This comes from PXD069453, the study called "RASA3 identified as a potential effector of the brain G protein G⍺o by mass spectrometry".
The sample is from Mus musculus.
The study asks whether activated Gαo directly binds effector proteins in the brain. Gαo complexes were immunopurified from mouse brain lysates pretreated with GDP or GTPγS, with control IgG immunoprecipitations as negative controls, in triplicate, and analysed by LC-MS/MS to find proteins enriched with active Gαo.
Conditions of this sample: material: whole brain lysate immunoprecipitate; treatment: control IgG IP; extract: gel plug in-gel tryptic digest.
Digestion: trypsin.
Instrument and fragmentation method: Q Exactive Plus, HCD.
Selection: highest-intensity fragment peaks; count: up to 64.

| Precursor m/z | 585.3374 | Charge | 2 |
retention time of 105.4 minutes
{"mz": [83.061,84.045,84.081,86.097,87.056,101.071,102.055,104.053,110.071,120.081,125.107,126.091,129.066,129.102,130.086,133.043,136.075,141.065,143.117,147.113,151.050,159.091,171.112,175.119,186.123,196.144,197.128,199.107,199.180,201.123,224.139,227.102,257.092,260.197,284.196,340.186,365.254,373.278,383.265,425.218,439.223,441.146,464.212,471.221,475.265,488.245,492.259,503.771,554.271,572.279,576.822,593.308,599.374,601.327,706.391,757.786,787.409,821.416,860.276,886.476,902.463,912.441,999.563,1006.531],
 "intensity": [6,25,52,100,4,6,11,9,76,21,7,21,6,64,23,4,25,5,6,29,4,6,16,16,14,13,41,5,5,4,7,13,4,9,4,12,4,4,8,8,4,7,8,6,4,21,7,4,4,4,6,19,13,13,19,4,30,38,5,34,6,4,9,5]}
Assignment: [Acetyl]-KLVWIPSER (0.45); K[Acetyl]LVWIPSER (0.35)
Measured neutral mass: 1168.660 Da
Peak annotations, taking the likeliest candidate:
y1 175.119
y4 488.245
y5 601.327
y6 787.409
y7 886.476
y8 999.563
b1 171.112
b2 284.196
b3 383.265
y4-NH3 471.221
b3-H2O 365.254
a1 143.117
p-NH3 2+ 576.822
Imm-E-H2O 84.045
Imm-K-NH3 84.081
Imm-L/I 86.097
Imm-E 102.055
Imm-W 159.091